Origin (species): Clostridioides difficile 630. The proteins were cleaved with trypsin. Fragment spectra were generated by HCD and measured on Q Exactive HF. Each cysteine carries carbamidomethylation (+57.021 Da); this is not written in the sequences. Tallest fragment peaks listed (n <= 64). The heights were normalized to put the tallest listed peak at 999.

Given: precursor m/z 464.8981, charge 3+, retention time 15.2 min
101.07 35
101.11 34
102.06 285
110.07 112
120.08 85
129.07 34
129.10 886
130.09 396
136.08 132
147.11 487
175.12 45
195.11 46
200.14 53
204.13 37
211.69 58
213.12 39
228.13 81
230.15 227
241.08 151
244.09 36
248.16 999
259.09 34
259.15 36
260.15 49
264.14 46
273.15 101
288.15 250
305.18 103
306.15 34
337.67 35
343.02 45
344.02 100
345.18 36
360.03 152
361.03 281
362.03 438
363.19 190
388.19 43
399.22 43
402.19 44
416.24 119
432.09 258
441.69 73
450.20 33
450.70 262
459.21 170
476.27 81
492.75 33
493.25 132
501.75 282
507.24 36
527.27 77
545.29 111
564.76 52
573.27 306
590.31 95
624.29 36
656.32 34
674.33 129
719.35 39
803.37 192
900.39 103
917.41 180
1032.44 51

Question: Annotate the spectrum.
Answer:
y1 +K: 147.11
y2 +T: 248.16
y3 +D: 363.19
y4 +I: 476.27
y5 +N: 590.31
b2 +RM: 288.15
b3 +K: 416.24
b4 +E: 545.29
b4++: 273.15
b5 +E: 674.33
b5++: 337.67
b6 +E: 803.37
b6++: 402.19
b7 +N: 917.41
b7++: 459.21
b9++ +ID: 573.27
y1-H2O: 129.10
y1-NH3: 130.09
y2-H2O: 230.15
y3-H2O: 345.18
b3-NH3: 399.22
b4-H2O: 527.27
b4-H2O++: 264.14
b5-H2O: 656.32
b7-NH3: 900.39
b7-H2O++: 450.20
b7-NH3++: 450.70
b8-NH3++: 507.24
b9-NH3++: 564.76
a2: 260.15
NI-CO internal: 200.14
NI internal: 228.13
EE-H2O internal: 241.08
EN internal: 244.09
EE internal: 259.09
immonium K: 101.11
immonium E: 102.06

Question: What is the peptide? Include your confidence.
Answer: RMKEEENIDTK
Conf.: 99%
Competing matches: n/a

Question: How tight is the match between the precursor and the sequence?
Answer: With a calculated m/z of 464.8978, the error comes to +0.7 ppm.

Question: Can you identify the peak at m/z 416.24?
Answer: It is b3 at m/z 416.24: the first 3 residues (RMK), charge 1+.

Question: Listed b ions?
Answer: b2, b3, b4, b5, b6, b7 and b9.